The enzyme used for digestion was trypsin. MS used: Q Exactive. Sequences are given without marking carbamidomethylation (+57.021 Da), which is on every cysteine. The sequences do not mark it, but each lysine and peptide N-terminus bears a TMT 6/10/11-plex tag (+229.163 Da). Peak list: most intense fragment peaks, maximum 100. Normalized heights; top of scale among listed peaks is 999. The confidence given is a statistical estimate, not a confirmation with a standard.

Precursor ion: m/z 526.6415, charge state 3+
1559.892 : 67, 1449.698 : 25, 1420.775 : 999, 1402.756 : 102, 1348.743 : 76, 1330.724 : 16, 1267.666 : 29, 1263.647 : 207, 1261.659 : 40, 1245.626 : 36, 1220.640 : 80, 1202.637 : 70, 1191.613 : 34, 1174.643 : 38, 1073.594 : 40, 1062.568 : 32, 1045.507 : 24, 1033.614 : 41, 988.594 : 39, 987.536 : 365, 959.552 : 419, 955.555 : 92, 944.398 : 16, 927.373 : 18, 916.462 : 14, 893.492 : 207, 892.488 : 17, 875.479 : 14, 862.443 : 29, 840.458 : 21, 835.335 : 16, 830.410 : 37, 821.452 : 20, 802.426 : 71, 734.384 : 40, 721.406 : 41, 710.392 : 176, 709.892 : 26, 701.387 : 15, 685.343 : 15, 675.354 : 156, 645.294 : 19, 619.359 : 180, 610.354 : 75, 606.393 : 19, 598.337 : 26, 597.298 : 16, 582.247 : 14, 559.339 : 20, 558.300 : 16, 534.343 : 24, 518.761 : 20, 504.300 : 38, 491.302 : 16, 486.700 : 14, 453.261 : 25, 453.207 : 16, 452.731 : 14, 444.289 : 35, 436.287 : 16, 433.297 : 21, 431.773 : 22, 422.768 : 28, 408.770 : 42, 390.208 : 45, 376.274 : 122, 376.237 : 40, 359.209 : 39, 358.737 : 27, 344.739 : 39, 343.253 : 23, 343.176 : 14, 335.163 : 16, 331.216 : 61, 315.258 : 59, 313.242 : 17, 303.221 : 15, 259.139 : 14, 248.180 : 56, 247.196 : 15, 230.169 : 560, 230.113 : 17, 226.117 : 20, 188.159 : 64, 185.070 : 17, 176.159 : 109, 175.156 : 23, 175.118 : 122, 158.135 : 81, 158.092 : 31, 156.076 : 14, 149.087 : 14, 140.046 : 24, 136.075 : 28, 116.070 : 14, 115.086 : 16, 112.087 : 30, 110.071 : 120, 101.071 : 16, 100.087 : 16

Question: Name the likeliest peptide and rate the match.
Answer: EKQDNEK (firm)

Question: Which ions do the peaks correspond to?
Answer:
cleaved tag	230.169
b(4)	959.552
y(3)	619.359
y(1)	376.274
y(6)^2+	610.354
b(6)	1202.637
a(1)	331.216
y(4)	734.384
b(5)	1073.594
b(1)	359.209
a(6)	1174.643
y(5)	862.443
b(3)^2+	422.768
b(2)^2+	358.737
Q immonium	101.071

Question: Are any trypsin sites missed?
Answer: Number missed: 1, directly after K2.

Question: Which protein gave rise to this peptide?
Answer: PCI domain-containing protein (NEMVEDRAFT_v1g20376, A7S347), residues 473 to 479.

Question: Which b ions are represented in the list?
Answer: b1, b2, b3, b4, b5 and b6.